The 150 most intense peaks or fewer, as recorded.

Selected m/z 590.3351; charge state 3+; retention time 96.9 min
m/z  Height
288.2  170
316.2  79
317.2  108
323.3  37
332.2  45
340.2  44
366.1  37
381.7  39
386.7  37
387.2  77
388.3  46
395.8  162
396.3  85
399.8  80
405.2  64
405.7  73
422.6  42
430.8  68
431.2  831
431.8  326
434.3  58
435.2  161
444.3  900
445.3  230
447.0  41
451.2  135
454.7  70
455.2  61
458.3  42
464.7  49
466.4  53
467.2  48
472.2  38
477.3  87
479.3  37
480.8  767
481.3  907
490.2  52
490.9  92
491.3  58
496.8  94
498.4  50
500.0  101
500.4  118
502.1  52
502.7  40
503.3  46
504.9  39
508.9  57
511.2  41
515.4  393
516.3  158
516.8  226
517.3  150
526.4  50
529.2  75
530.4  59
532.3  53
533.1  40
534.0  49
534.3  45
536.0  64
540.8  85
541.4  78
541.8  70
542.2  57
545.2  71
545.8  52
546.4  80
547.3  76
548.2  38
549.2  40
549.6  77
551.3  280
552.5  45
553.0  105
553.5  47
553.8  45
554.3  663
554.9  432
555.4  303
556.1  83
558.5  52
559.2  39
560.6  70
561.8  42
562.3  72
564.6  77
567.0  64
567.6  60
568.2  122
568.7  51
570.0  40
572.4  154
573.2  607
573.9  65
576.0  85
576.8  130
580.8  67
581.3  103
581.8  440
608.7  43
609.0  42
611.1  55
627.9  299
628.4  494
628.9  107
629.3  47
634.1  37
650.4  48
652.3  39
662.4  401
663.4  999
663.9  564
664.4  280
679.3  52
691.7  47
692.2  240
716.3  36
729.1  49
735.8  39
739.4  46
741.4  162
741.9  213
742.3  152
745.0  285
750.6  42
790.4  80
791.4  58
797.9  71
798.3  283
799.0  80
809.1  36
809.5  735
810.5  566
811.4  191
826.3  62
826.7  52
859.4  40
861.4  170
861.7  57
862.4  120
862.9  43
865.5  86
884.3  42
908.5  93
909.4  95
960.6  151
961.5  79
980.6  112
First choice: (tmtpro)-EIDQAVFFAGVLR, 99%
Calculated mass: 1767.9844 Da
Precursor error: -0.5 ppm
Intensity explained: 31%
Backbone bonds with an ion: 7 of 12
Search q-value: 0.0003
From protein: Enoyl-CoA hydratase (KY5_6275, A0A291QIL3)
Peak labels: 288.2 (y2), 434.3 (b1), 444.3 (y4), 445.3 (y4 isotope), 481.3 (b6++), 515.4 (y5), 516.3 (y5 isotope), 554.3 (y10++ or b7++), 627.9 (b8++), 662.4 (b3 or y6), 663.4 (b9++), 741.4 (b11++), 790.4 (b4), 809.5 (y7), 861.4 (b5), 908.5 (y8), 960.6 (b6), 961.5 (b6 isotope)

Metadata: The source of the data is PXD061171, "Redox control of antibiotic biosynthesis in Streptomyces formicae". The sample analysed here came from Streptomyces formicae. The sample was digested using trypsin. The spectra come from Orbitrap Eclipse, and fragmentation was by CID. Fragment masses are of low resolution, good to about 0.5 m/z.